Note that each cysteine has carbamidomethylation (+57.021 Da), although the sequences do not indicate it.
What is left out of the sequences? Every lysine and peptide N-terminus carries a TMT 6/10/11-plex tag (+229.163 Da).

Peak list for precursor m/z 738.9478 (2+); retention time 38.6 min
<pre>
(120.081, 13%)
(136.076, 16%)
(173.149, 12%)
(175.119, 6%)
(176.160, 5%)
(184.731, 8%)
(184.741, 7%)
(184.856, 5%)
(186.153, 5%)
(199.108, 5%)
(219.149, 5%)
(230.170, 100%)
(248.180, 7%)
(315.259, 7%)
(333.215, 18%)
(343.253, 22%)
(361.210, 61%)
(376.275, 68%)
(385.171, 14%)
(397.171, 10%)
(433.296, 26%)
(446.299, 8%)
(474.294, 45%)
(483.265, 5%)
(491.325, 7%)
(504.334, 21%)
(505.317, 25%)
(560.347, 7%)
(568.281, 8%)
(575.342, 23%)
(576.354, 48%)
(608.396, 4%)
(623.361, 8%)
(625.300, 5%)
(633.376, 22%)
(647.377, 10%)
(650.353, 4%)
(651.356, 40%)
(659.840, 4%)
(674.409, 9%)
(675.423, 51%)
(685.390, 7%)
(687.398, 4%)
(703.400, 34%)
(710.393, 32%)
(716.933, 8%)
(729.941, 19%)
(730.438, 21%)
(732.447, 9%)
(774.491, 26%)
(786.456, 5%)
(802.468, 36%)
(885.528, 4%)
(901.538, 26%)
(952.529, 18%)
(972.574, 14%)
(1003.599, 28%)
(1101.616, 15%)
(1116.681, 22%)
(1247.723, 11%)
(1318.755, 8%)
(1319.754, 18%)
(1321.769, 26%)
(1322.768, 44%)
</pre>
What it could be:
1) MLTQVVAEK | 99%
Chemical formula: C60[13C]8H119N13[15N]2O18S | Share of listed intensity explained: 58% | Backbone bonds with an ion: 8 of 8 | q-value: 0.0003 | Observed mass: 1475.881 Da
Fragment annotation:
<pre>
(120.081, 13%) ?
(136.076, 16%) ?
(173.149, 12%) ?
(175.119, 6%) ?
(176.160, 5%) ?
(184.731, 8%) ?
(184.741, 7%) ?
(184.856, 5%) ?
(186.153, 5%) ?
(199.108, 5%) ?
(219.149, 5%) ?
(230.170, 100%) intact tag
(248.180, 7%) ?
(315.259, 7%) ?
(333.215, 18%) a1
(343.253, 22%) ?
(361.210, 61%) b1
(376.275, 68%) y1
(385.171, 14%) ?
(397.171, 10%) ?
(433.296, 26%) ?
(446.299, 8%) a2
(474.294, 45%) b2
(483.265, 5%) ?
(491.325, 7%) ?
(504.334, 21%) ?
(505.317, 25%) y2
(560.347, 7%) ?
(568.281, 8%) ?
(575.342, 23%) b3
(576.354, 48%) y3
(608.396, 4%) ?
(623.361, 8%) ?
(625.300, 5%) ?
(633.376, 22%) ?
(647.377, 10%) ?
(650.353, 4%) ?
(651.356, 40%) ?
(659.840, 4%) ?
(674.409, 9%) ?
(675.423, 51%) y4
(685.390, 7%) b4-H2O
(687.398, 4%) ?
(703.400, 34%) b4
(710.393, 32%) ?
(716.933, 8%) ?
(729.941, 19%) precursor-H2O 2+
(730.438, 21%) precursor-NH3 2+
(732.447, 9%) ?
(774.491, 26%) y5
(786.456, 5%) ?
(802.468, 36%) b5
(885.528, 4%) y6-NH3
(901.538, 26%) b6
(952.529, 18%) ?
(972.574, 14%) b7
(1003.599, 28%) y7
(1101.616, 15%) b8
(1116.681, 22%) y8
(1247.723, 11%) ?
(1318.755, 8%) ?
(1319.754, 18%) ?
(1321.769, 26%) ?
(1322.768, 44%) ?
</pre>
Likely co-fragmented peptide: LPPAEGGTPTGEFVEAGK, charge 3, m/z 739.07; its peaks: y2 433.296; y3 504.334; b4 608.396; y4 633.376; y5 732.447; b8 952.529

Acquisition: Organism: Oceanidesulfovibrio marinus. The sample: run type: fraction series; strain: CS1; material: cells. Proteins were digested with trypsin. Instrument = Q Exactive Plus; fragmentation = HCD.